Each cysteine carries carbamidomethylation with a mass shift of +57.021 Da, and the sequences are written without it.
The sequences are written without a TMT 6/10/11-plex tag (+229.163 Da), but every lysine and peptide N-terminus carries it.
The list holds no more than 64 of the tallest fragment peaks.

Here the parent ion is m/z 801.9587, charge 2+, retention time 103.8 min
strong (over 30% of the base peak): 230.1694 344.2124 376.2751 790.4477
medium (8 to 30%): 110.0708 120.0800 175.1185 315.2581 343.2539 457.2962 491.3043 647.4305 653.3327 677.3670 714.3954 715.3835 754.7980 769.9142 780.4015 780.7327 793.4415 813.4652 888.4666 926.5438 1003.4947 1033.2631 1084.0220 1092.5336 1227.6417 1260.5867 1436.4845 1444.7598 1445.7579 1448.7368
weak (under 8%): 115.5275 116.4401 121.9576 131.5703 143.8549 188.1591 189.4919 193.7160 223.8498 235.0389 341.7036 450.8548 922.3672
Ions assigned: 230.1694 [tag ion], 344.2124 [b1+], 376.2751 [y1+], 457.2962 [b2+], 491.3043 [y2+], 677.3670 [y4+], 714.3954 [b4+], 790.4477 [y5+], 793.4415 [precursor-NH3++], 813.4652 [b5+], 926.5438 [b6+], 1227.6417 [b9+]
Putative peptide: NLQEVLGEDK 0.99
Modified residues: only the fixed ones | Formula: C64[13C]8H121N15[15N]2O23 | Calculated mass: 1601.9030 Da | Share of listed intensity explained: 45% | Bond coverage: 7 of 9 | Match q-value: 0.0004 | Protein: Tyrosine--tRNA ligase (YARS1, A0ABI8AN20) | Position in protein: 53-62 | Protein's organism: Felis catus | Observed mass: 1601.903 Da

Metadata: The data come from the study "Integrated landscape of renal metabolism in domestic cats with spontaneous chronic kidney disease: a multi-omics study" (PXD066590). Sample organism: Felis catus. The sample: material: kidney cortex. The protease used was trypsin. The instrument used was Orbitrap Fusion Lumos.